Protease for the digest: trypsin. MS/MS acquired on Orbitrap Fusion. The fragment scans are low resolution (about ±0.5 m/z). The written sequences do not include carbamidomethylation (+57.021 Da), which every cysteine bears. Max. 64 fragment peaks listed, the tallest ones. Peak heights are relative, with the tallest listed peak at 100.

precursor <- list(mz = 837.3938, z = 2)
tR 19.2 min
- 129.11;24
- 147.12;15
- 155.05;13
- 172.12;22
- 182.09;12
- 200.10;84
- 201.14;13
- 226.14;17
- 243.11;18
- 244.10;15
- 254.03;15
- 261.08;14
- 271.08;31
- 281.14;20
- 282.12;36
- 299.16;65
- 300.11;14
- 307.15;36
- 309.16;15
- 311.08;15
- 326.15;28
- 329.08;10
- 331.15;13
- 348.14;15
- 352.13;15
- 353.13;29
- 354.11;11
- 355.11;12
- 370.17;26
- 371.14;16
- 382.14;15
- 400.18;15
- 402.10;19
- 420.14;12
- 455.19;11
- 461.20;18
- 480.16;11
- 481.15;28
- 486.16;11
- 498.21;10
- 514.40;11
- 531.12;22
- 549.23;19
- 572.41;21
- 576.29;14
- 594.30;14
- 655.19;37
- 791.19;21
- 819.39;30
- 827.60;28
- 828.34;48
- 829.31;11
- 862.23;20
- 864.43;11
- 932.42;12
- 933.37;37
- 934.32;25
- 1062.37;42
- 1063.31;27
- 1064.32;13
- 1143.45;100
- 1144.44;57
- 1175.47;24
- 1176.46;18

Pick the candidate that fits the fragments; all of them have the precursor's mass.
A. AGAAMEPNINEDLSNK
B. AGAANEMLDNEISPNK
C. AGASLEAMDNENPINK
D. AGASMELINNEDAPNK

It is A, AGAAMEPNINEDLSNK. The b and y ions that match come to 14 for A, 6 for B, 6 for C and 4 for D.

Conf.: very high
Identified fragments: y10 at 1143.45, b3 at 200.10, y10+i at 1144.44, precursor-H2O^2 at 828.34, b4 at 271.08, y7 at 819.39, b2 or y1-H2O at 129.11, a3 at 172.12, b6 at 531.12, y10^2 at 572.41, b5 at 402.10, a4 or y2-H2O at 243.11, y4 at 461.20, y3 at 348.14, y1 at 147.12, y2 at 261.08, y5 at 576.29, y3-NH3 at 331.15, b3-H2O at 182.09, y8 at 932.42